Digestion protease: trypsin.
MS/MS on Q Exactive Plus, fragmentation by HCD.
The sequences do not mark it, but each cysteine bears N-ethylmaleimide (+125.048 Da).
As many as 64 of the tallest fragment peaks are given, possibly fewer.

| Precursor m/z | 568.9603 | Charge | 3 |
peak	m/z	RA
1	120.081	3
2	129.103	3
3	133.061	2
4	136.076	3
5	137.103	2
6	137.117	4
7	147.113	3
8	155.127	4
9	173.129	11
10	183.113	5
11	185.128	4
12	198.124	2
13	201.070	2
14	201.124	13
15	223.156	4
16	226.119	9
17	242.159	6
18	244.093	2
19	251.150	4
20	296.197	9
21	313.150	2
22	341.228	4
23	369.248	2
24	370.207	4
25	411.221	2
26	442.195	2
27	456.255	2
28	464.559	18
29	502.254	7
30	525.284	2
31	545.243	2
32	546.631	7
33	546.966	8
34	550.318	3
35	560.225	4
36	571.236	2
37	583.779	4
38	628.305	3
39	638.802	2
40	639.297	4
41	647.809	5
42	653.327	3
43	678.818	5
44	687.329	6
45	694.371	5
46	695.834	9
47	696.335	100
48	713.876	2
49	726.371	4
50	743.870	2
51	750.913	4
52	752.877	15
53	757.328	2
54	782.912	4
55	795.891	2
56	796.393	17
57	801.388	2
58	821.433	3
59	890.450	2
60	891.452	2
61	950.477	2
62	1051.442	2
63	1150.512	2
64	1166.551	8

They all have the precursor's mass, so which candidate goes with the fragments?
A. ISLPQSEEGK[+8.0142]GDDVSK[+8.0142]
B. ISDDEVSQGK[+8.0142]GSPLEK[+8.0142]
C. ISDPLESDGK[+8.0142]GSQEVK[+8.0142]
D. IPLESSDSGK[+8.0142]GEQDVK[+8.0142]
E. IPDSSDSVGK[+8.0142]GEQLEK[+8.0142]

(A)

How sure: confident
Fragment matches:
- 137.117: y1-H2O
- 155.127: y1
- 173.129: a2
- 183.113: b2-H2O
- 198.124: PQ-CO internal
- 201.124: b2
- 226.119: PQ internal
- 242.159: y2
- 296.197: b3-H2O
- 313.150: PQS internal
- 341.228: y3
- 411.221: y8²⁺
- 442.195: PQSE internal
- 456.255: y4
- 464.559: y13³⁺
- 502.254: y14³⁺
- 571.236: PQSEE internal
- 583.779: y11²⁺
- 628.305: y6
- 638.802: y12-H2O²⁺
- 639.297: y12-NH3²⁺
- 647.809: y12²⁺
- 687.329: y13-H2O²⁺
- 696.335: y13²⁺
- 743.870: y14-H2O²⁺
- 752.877: y14²⁺
- 796.393: y15²⁺
- 821.433: y8
- 950.477: y9
- 1166.551: y11